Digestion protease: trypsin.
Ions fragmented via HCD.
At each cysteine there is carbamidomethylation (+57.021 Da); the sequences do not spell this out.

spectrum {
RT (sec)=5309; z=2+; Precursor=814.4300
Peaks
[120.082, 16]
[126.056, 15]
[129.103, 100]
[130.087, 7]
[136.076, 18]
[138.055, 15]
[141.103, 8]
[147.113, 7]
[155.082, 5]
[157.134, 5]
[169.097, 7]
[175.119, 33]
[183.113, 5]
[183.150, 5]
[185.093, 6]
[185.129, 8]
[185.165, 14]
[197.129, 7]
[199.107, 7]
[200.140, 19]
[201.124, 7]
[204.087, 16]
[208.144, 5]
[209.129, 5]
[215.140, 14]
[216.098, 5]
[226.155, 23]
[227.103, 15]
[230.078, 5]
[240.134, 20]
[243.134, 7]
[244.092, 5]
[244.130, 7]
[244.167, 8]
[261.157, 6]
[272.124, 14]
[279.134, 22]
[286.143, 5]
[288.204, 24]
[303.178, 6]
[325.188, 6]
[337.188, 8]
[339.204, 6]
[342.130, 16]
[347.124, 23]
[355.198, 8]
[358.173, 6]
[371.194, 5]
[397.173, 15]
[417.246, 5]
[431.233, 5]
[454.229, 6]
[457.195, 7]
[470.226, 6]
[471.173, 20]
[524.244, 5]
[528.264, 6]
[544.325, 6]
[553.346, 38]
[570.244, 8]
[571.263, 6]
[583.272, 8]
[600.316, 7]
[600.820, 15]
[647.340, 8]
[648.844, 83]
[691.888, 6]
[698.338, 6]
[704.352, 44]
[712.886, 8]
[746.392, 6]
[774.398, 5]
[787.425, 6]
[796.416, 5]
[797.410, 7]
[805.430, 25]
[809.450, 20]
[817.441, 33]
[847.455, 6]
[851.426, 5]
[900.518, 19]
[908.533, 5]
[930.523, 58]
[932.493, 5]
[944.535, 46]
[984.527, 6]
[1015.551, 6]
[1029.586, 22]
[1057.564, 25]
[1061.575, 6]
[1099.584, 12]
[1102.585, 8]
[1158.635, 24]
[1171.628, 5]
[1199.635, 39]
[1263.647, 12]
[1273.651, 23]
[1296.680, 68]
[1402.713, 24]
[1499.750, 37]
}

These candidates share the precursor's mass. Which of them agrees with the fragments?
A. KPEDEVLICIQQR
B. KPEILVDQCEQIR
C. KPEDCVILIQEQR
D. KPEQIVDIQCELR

Pick A, KPEDEVLICIQQR. b and y ions matched to peaks: 16 for A, 8 for B, 9 for C and 8 for D.

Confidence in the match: high, 99%
Interpreted peaks: 175.119 y1 | 303.178 y2 | 431.233 y3 | 544.325 y4 | 704.352 y5 | 817.441 y6 | 930.523 y7 | 1029.586 y8 | 1158.635 y9 | 1273.651 y10 | 1402.713 y11 | 1499.750 y12 | 226.155 b2 | 355.198 b3 | 470.226 b4 | 698.338 b6 | 208.144 b2-H2O | 209.129 b2-NH3 | 337.188 b3-H2O | 805.430 prec-H2O^2+ | 342.130 internal-PED | 471.173 internal-PEDE | 570.244 internal-PEDEV